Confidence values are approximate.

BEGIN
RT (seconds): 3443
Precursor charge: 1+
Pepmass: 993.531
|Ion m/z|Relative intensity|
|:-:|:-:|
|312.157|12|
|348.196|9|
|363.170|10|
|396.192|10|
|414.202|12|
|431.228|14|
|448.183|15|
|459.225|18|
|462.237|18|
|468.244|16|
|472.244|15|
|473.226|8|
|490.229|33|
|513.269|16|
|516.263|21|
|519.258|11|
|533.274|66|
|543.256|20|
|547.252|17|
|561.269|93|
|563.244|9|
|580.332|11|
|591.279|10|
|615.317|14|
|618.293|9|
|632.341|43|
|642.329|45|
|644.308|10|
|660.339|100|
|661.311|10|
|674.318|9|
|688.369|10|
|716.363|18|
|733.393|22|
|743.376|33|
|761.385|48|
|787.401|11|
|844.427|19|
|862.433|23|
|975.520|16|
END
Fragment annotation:
| m/z | ion |
|---|---|
| 580.332 | y5 |
| 414.202 | b5 |
| 561.269 | b6 +F |
| 660.339 | b7 +V |
| 761.385 | b8 +T |
| 862.433 | b9 +T |
| 396.192 | b5-H2O |
| 543.256 | b6-H2O |
| 642.329 | b7-H2O |
| 743.376 | b8-H2O |
| 844.427 | b9-H2O |
| 533.274 | a6 |
| 632.341 | a7 |
| 733.393 | a8 |
| 975.520 | precursor-H2O |
| 348.196 | int FVT |
Top hit: GLGGEFVTTI [99%]
Modified residues: none; Intensity explained: 63%; Bonds covered: 5 of 9; Organism: Homo sapiens

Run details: Taxonomy: Homo sapiens. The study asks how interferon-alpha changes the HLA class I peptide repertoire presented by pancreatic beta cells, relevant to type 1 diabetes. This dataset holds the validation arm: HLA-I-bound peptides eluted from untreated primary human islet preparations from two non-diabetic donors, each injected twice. Experimental condition: material: pancreatic islets; clinical group: non-diabetic donor; treatment: none (untreated); extract: HLA class I-bound peptides (W6/32 immunoprecipitation). Note that the peptides were measured with no protease digestion. MS instrument: timsTOF SCP.